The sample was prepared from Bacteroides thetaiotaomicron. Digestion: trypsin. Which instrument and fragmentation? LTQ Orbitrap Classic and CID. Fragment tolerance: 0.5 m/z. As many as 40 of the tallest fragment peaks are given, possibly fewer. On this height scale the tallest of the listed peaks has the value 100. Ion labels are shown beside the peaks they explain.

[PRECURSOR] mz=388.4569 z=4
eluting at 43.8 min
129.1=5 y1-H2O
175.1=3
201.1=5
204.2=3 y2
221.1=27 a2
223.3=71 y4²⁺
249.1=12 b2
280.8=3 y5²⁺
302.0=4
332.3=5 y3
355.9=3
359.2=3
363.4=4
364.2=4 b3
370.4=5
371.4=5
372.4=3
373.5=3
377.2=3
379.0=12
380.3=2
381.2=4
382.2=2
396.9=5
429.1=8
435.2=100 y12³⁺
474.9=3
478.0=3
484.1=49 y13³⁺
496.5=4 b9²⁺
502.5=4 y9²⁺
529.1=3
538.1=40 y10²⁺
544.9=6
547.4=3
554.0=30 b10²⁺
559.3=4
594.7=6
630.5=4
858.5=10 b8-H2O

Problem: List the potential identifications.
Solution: TFDLAEKADDLKGK
Assignment confidence: secure, 99%

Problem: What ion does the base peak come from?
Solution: Peak at m/z 435.2, assigned y12³⁺: the last 12 residues (DLAEKADDLKGK), charge 3+.